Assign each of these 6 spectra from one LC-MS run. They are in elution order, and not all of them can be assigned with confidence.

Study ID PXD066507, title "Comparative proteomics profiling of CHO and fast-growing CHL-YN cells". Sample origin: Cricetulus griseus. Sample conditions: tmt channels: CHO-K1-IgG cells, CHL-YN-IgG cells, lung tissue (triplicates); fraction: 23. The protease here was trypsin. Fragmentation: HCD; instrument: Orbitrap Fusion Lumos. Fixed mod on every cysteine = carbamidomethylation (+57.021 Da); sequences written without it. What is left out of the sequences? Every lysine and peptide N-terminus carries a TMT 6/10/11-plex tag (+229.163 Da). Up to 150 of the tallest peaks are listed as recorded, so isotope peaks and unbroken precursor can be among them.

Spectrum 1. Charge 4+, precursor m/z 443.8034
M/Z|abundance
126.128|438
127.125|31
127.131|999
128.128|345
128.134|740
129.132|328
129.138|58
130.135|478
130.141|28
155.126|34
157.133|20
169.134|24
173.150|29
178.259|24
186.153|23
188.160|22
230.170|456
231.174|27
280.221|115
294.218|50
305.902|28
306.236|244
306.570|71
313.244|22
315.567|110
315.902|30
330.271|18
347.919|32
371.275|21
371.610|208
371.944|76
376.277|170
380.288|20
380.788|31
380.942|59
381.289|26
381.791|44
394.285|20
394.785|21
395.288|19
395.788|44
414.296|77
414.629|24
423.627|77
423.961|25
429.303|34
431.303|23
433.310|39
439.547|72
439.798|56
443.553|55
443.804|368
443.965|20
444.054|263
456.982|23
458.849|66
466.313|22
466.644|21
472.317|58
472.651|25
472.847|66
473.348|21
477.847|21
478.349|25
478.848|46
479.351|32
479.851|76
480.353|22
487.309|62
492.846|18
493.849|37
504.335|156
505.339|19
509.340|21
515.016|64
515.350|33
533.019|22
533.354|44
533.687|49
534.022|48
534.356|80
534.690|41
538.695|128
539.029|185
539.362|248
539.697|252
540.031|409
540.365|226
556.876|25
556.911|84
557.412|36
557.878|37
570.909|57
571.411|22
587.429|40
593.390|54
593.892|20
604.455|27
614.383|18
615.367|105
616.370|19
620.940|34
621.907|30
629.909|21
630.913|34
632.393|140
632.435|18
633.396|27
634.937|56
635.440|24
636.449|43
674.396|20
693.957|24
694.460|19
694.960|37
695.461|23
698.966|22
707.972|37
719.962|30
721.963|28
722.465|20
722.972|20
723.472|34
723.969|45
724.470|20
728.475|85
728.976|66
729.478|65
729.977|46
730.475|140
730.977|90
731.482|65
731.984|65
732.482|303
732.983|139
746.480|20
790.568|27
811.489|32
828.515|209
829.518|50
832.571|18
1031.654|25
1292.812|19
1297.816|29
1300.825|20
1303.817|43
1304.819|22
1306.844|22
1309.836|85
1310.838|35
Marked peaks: 376.277 y(1), 504.335 y(2), 632.393 y(3), 828.515 y(5), 593.390 y(6)^2, 587.429 b(1), 294.218 b(1)^2, 472.847 b(2)^2, 315.567 b(2)^3, 347.919 b(3)^3, 570.909 b(4)^2, 380.942 b(4)^3, 634.937 b(5)^2, 423.627 b(5)^3, 698.966 b(6)^2, 466.313 b(6)^3, 487.309 y(2)-17, 614.383 y(3)-18, 615.367 y(3)-17, 811.489 y(5)-17, 439.547 prec-17^4, 443.804 prec^4, 230.170 intact tag, 126.128 reporter, 127.125 reporter, 127.131 reporter, 128.128 reporter, 128.134 reporter, 129.132 reporter, 129.138 reporter, 130.135 reporter, 130.141 reporter, 231.174 intact tag iso1, 315.902 b(2)^3 iso1, 423.961 b(5)^3 iso1, 439.798 prec-17^4 iso1, 444.054 prec^4 iso1, 466.644 b(6)^3 iso1, 473.348 b(2)^2 iso1, 505.339 y(2) iso1, 571.411 b(4)^2 iso1, 593.892 y(6)^2 iso1, 616.370 y(3)-17 iso1, 633.396 y(3) iso1, 635.440 b(5)^2 iso1, 829.518 y(5) iso1
Sequence: KKPVQQK
Conf.: 0.98
Competing matches: none close
Mods: only the fixed ones
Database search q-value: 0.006

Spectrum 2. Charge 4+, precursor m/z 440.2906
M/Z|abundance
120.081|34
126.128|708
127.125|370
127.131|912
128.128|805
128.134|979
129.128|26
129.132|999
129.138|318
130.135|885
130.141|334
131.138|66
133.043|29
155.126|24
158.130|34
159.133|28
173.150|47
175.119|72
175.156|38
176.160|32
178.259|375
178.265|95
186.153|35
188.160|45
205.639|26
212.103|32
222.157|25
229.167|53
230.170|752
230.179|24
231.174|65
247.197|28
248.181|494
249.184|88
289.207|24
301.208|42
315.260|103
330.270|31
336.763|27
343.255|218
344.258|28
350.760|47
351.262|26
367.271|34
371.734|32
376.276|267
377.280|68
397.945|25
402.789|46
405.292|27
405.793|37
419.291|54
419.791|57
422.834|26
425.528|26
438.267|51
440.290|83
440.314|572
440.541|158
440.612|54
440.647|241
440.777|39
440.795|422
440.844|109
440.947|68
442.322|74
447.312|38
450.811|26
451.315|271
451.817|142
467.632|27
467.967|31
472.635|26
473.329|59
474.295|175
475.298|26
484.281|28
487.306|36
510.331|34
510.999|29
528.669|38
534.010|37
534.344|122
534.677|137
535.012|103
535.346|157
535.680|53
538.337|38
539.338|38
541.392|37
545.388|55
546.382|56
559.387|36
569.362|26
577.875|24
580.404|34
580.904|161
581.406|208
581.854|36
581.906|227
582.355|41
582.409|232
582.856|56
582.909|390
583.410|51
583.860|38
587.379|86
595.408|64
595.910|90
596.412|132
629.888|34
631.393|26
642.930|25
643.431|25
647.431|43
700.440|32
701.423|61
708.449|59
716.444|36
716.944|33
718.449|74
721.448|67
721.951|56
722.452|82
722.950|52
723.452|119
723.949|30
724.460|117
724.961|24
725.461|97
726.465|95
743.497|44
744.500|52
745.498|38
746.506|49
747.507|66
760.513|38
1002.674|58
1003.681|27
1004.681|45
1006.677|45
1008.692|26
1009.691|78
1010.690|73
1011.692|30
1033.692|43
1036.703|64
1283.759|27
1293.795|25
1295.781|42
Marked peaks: 376.276 y(1), 367.271 y(2)^2, 402.789 y(3)^2, 451.315 y(4)^2, 642.930 y(7)^2, 708.449 y(8)^2, 472.635 y(8)^3, 343.255 b(1), 474.295 b(2), 587.379 b(3), 701.423 b(4), 577.875 y(6)-17^2, 315.260 a(1), 559.387 a(3), 440.290 prec^4, 230.170 intact tag, 126.128 reporter, 127.125 reporter, 127.131 reporter, 128.128 reporter, 128.134 reporter, 129.128 reporter, 129.132 reporter, 129.138 reporter, 130.135 reporter, 130.141 reporter, 131.138 reporter, 231.174 intact tag iso1, 344.258 b(1) iso1, 377.280 y(1) iso1, 440.541 prec^4 iso1, 451.817 y(4)^2 iso1, 475.298 b(2) iso1, 643.431 y(7)^2 iso1
Sequence: IMINRPAKK
Conf.: 0.65
Competing matches: IMLNRPAKK 0.30

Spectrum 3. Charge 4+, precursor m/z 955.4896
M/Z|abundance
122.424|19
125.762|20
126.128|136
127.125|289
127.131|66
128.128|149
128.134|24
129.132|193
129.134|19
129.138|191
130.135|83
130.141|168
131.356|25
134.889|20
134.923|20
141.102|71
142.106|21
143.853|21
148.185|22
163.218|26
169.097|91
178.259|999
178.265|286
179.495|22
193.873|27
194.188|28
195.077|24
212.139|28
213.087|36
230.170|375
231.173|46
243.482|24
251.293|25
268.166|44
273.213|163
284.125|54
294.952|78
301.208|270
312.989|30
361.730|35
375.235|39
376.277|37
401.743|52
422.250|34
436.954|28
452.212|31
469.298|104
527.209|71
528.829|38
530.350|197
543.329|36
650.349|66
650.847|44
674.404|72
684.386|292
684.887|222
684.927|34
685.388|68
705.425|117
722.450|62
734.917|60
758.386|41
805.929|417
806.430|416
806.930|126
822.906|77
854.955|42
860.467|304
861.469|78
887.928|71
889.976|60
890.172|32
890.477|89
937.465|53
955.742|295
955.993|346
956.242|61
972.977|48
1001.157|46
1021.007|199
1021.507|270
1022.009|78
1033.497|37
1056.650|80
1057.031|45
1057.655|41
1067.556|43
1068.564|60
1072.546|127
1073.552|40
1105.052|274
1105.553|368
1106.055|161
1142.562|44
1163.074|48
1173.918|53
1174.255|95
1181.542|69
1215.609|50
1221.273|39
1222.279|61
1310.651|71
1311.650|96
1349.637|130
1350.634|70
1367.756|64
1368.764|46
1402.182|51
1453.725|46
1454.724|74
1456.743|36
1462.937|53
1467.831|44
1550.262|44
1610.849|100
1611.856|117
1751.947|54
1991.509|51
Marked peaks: 376.277 y(1), 530.350 y(3), 674.404 y(5), 860.467 y(7), 1072.546 y(9), 650.349 y(11)^2, 758.386 y(13)^2, 822.906 y(14)^2, 1021.007 y(18)^2, 1105.052 y(20)^2, 301.208 b(1), 469.298 b(3), 722.450 b(5), 361.730 b(5)^2, 1367.756 b(12), 684.386 b(12)^2, 1610.849 b(15), 805.929 b(15)^2, 889.976 b(17)^2, 705.425 b(5)-17, 401.743 b(6)-17^2, 273.213 a(1), 141.102 internal PA-28, 169.097 internal PA, 213.087 internal DP, 268.166 internal PAV, 284.125 internal PAD, 422.250 internal PAPR, 452.212 internal PAPAD, 527.209 internal PADGAD, 230.170 intact tag, 126.128 reporter, 127.125 reporter, 127.131 reporter, 128.128 reporter, 128.134 reporter, 129.132 reporter, 129.134 reporter, 129.138 reporter, 130.135 reporter, 130.141 reporter, 142.106 internal PA-28 iso1, 231.173 intact tag iso1, 650.847 y(11)^2 iso1, 684.887 b(12)^2 iso1, 685.388 b(12)^2 iso2, 806.430 b(15)^2 iso1, 806.930 b(15)^2 iso2, 861.469 y(7) iso1, 890.477 b(17)^2 iso1, 1021.507 y(18)^2 iso1, 1022.009 y(18)^2 iso2, 1073.552 y(9) iso1, 1105.553 y(20)^2 iso1, 1106.055 y(20)^2 iso2, 1368.764 b(12) iso1, 1611.856 b(15) iso1
Sequence: APAPRPPPAPADGADPAPAVEESEARPDGEGSPGK
Conf.: 0.90
Competing matches: none close
Mods: only the fixed ones
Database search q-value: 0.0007
Source protein: BCR activator of RhoGEF and GTPase (Bcr, A0A8C2N0E3)

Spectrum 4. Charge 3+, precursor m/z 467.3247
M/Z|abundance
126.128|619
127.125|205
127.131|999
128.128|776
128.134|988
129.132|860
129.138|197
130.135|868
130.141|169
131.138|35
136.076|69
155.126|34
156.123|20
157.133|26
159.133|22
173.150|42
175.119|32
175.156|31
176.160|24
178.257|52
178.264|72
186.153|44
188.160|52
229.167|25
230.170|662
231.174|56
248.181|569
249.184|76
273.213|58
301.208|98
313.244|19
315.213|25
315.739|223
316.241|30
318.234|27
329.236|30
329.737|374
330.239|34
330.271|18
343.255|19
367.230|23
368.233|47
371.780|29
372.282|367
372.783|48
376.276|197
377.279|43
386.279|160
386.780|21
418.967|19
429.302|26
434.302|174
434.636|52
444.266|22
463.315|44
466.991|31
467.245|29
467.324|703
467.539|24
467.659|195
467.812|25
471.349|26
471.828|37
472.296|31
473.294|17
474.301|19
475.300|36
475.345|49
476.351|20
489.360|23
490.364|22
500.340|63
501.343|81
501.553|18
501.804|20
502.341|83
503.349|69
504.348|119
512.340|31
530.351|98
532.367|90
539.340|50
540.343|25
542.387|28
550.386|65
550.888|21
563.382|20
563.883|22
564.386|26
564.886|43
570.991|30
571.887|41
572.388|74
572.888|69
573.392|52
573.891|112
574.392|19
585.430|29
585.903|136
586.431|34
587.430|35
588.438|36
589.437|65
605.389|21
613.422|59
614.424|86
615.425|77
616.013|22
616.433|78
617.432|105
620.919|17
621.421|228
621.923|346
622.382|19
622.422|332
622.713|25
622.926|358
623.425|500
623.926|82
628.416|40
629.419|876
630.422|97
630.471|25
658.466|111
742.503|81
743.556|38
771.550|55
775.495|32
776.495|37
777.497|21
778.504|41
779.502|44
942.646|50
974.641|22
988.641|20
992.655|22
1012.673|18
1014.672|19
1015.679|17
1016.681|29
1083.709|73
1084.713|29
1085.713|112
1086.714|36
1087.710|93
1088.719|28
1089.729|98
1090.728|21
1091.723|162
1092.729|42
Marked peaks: 475.345 y(2), 532.367 y(3), 629.419 y(4), 315.213 y(4)^2, 742.503 y(5), 550.386 y(6)^2, 301.208 b(1), 658.466 b(2), 329.737 b(2)^2, 771.550 b(3), 386.279 b(3)^2, 463.315 b(5)^2, 273.213 a(1), 630.471 a(2), 743.556 a(3), 467.324 prec^3, 512.340 internal PGK, 230.170 intact tag, 126.128 reporter, 127.125 reporter, 127.131 reporter, 128.128 reporter, 128.134 reporter, 129.132 reporter, 129.138 reporter, 130.135 reporter, 130.141 reporter, 131.138 reporter, 231.174 intact tag iso1, 330.239 b(2)^2 iso1, 386.780 b(3)^2 iso1, 467.659 prec^3 iso1, 476.351 y(2) iso1, 550.888 y(6)^2 iso1, 630.422 y(4) iso1
Sequence: AKIPGKV
Conf.: 0.65
Competing matches: none close

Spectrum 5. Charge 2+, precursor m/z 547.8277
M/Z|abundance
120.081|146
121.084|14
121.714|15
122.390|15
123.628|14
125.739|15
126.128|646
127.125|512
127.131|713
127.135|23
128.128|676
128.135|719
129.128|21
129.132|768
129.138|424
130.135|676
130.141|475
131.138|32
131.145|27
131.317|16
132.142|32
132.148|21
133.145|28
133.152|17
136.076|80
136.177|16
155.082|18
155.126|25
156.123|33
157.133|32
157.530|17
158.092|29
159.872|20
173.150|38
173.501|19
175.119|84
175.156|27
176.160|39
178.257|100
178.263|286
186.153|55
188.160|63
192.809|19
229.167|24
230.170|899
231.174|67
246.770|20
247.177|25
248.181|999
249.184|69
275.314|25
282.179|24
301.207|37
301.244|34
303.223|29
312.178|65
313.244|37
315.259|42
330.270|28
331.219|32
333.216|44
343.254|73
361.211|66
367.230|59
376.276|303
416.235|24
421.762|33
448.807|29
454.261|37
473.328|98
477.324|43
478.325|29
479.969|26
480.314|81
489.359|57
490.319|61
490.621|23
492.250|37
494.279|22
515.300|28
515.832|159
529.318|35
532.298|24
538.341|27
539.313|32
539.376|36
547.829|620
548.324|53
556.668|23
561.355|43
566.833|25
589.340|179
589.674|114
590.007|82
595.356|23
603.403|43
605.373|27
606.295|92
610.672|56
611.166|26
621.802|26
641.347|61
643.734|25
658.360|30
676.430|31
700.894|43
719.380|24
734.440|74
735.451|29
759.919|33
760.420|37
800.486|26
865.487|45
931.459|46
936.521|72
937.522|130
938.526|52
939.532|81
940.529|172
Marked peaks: none made
Sequence: no peptide assigned

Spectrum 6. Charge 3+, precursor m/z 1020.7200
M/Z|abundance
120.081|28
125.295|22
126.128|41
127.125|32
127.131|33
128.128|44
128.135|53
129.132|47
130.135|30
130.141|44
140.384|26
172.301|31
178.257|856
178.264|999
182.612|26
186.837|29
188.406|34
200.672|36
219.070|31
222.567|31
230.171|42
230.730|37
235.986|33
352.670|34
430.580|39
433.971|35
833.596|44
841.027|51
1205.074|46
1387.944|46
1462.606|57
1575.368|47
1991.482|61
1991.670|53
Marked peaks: none made
Sequence: no peptide assigned